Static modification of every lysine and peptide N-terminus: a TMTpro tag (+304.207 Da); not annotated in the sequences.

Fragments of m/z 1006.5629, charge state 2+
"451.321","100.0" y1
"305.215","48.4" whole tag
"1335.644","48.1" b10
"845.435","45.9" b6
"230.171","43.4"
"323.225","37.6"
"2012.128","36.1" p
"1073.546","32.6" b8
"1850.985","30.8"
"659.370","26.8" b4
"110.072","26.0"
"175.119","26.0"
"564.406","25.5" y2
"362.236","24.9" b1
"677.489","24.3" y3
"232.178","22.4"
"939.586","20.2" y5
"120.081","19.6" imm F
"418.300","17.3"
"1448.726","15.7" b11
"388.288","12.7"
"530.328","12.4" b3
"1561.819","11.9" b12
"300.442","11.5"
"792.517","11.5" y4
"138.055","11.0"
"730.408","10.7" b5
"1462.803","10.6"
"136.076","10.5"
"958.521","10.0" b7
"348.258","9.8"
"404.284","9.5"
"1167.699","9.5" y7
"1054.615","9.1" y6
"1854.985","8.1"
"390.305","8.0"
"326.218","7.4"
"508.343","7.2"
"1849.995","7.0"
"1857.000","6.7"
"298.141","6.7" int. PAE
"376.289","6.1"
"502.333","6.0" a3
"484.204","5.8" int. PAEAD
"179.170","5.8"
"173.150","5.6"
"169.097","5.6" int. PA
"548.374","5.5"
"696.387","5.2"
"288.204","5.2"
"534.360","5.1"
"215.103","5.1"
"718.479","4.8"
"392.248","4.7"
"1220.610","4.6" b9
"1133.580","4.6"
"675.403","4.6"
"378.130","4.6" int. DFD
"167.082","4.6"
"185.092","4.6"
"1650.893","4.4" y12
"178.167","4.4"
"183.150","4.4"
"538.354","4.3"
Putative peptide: GPAEADIDFDIIK (prob. 0.99)
Modifications: only the fixed ones
Matched intensity: 59%
Cleavages seen: 11 of 12
Source protein: Filamin-C (FLNC, Q14315)
Protein positions: 811-823
Organism: Homo sapiens
Measured neutral mass: 2011.111 Da
Stretches of unproven order: P2-A3

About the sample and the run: Sample origin: Homo sapiens. Enzyme used for proteolysis: trypsin. Data were collected on Q Exactive HF-X. The software merged each recognised isotope cluster into one peak at charge 1.